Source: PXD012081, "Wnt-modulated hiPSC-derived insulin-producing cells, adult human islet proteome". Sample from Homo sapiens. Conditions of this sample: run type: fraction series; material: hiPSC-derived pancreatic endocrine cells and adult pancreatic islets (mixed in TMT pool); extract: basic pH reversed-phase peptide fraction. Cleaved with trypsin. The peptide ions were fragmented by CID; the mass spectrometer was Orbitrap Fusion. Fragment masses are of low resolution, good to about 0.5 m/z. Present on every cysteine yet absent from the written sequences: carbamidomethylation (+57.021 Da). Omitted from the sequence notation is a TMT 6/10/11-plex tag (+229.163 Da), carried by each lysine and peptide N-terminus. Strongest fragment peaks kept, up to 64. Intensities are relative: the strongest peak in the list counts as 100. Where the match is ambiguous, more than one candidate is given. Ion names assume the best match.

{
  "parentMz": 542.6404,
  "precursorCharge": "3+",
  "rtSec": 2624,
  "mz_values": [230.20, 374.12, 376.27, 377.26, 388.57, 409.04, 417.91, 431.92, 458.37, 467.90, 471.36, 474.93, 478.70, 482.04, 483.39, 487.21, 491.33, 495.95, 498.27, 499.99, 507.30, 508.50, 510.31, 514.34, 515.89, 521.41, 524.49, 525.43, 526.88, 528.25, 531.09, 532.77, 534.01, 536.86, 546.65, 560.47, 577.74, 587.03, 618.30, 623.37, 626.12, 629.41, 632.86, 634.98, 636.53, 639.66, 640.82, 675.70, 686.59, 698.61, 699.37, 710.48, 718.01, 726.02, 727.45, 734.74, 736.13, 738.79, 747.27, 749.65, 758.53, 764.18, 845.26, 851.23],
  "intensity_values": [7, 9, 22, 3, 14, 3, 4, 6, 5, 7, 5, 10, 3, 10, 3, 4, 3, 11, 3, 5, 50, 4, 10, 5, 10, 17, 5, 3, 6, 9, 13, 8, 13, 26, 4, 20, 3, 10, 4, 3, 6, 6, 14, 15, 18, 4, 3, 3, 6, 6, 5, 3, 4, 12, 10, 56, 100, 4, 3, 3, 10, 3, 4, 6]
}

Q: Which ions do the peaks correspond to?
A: 376.27 -> y1, 507.30 -> y2, 636.53 -> y3, 388.57 -> b4^2+, 431.92 -> b5^2+, 495.95 -> b6^2+, 560.47 -> b7^2+, 629.41 -> b3-NH3, 471.36 -> a2, 536.86 -> precursor-H2O^3+, 377.26 -> y1 M+1

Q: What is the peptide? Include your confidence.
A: LRFESQEMK - very high